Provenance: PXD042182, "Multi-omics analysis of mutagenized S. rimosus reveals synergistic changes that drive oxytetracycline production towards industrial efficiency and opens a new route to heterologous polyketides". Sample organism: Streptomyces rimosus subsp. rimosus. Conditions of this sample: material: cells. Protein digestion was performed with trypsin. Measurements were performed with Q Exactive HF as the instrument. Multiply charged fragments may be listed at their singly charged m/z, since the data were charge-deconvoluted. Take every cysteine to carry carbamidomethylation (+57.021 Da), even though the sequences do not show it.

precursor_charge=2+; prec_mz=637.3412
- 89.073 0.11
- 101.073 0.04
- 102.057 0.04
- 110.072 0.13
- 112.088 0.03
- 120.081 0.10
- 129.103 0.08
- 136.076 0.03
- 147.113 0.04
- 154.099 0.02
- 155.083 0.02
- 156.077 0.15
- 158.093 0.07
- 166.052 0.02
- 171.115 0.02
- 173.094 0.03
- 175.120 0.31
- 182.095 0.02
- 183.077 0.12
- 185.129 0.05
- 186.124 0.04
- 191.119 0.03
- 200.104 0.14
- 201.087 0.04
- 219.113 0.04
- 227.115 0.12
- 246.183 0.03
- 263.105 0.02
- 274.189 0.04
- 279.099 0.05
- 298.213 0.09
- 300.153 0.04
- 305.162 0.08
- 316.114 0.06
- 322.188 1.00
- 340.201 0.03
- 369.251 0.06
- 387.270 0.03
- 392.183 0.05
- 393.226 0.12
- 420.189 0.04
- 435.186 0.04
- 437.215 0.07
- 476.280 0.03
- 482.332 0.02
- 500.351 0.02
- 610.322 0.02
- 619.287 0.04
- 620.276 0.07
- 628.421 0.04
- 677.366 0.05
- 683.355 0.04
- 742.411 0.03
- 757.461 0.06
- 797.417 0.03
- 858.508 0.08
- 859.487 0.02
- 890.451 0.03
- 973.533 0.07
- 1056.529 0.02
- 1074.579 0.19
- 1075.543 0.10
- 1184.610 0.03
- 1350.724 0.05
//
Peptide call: AQTDTEQLIVR
Estimated confidence: 0.99
Other contenders: -
Elemental formula: C53H92N16O20; Theoretical neutral mass: 1272.6674 Da; Bonds covered: 9 of 10; Source protein: Helix-turn-helix protein (SRIMR7_42640, A0ABY3ZEY2); Location: 223-233; Measured neutral mass: 1272.668 Da; Order not shown by the fragments: A1-Q2
Fragment annotation: 175.120 -> y1, 274.189 -> y2, 387.270 -> y3, 500.351 -> y4, 628.421 -> y5, 757.461 -> y6, 858.508 -> y7, 973.533 -> y8, 1074.579 -> y9, 200.104 -> b2, 158.093 -> y1-NH3, 182.095 -> b2-H2O, 183.077 -> b2-NH3, 112.088 -> imm(R-NH3)